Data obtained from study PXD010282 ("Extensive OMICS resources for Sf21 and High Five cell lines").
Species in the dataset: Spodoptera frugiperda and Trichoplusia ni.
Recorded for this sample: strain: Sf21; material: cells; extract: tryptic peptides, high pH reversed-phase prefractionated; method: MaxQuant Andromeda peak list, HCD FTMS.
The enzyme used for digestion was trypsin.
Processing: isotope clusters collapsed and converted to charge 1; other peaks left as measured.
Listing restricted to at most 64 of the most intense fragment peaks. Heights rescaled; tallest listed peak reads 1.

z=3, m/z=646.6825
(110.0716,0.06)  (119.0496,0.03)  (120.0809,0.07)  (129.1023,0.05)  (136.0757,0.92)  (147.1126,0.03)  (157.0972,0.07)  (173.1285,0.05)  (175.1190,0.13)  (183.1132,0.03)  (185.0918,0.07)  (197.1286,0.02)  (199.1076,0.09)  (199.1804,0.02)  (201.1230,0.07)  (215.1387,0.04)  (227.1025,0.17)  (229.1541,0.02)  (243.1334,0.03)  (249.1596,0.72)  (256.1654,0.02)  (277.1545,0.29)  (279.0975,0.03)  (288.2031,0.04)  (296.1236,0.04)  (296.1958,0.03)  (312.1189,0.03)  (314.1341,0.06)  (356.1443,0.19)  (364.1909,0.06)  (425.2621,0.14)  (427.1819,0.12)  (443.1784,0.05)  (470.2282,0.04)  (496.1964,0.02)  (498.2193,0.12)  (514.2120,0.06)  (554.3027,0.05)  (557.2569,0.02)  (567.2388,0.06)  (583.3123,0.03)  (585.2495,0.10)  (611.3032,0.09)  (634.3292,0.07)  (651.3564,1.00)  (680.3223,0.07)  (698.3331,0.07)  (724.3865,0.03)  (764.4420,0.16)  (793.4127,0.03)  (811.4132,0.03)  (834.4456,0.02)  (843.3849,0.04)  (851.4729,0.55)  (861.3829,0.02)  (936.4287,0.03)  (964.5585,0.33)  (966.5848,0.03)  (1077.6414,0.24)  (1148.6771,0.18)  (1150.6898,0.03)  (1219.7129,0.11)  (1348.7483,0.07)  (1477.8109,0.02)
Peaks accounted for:
- 175.12: y1
- 288.20: y2
- 425.26: y3
- 554.30: y4
- 651.36: y5
- 764.44: y6
- 851.47: y7
- 964.56: y8
- 1077.64: y9
- 1148.68: y10
- 1219.71: y11
- 1348.75: y12
- 1477.81: y13
- 277.15: b2
- 364.19: b3
- 634.33: y5-NH3
- 834.45: y7-NH3
- 843.38: b8-H2O
- 249.16: a2
- 157.10: internal SP-CO
- 173.13: internal LS-CO
- 183.11: internal LS-H2O
- 185.09: internal SP
- 199.11: internal PE-CO
- 201.12: internal LS
- 227.10: internal PE
- 256.17: internal AAL
- 296.12: internal SPE-H2O
- 314.13: internal SPE
- 356.14: internal PEE
- 427.18: internal PEEA
- 443.18: internal SPEE
- 498.22: internal PEEAA
- 611.30: internal PEEAAL
- 110.07: Imm-H
- 136.08: Imm-Y
Rank 1: YLSPEEAALLSLPEHLR
Reliability: high
Monoisotopic mass: 1937.0258 Da
Mass error: -0.1 ppm
Observed mass: 1937.026 Da
Order taken from the database: Y1-L2